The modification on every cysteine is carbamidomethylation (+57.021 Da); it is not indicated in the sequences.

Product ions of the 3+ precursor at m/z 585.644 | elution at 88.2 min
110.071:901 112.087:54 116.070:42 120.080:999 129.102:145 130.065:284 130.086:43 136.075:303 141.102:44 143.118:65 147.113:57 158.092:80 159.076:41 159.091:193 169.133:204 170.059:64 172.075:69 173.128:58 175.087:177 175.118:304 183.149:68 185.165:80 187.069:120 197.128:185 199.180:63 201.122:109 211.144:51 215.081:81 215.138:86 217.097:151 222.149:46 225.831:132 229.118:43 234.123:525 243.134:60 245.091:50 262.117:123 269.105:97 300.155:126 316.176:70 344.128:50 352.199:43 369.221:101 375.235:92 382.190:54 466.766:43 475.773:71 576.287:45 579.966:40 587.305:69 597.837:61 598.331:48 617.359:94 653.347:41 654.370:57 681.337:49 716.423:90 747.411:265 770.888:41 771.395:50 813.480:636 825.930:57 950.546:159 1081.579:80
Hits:
1. NFGELLMHPVLESLR | almost certain, 99%
Theoretical neutral mass: 1753.9185 Da; Bonds covered: 10 of 14; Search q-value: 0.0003; Protein match: 26S proteasome non-ATPase regulatory subunit 13 (PSMD13, Q9UNM6); Location: 212-226; Protein's organism: Homo sapiens; Order not shown by the fragments: N1-F2, G3-E4, L11-E12, S13-L14
Fragment assignments:
175.12	y(1)
375.24	y(3)
617.36	y(5)
716.42	y(6)
813.48	y(7)
950.55	y(8)
475.77	y(8)++
1081.58	y(9)
597.84	y(10)++
654.37	y(11)++
747.41	y(13)++
262.12	b(2)
158.09	y(1)-NH3
466.77	y(8)-H2O++
245.09	b(2)-NH3
234.12	a(2)
579.97	precursor-NH3+++
159.08	internal-GE-CO
169.13	internal-PV-CO
173.13	internal-SL-CO
187.07	internal-GE
197.13	internal-PV
201.12	internal-SL
215.14	internal-EL-CO
243.13	internal-EL
269.11	internal-MH
300.16	internal-GEL
382.19	internal-LMH
110.07	Imm-H
112.09	Imm-R-NH3
120.08	Imm-F

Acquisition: In terms of species, the sample is from Homo sapiens. Conditions of this sample: strain: Expi293F; material: purified recombinant PBAF complex bound to acetylated nucleosome; treatment: DSS cross-linking with ADP-BeF3. Protein cleavage by trypsin. The measurements used Q Exactive as the mass spectrometer and HCD for fragmentation.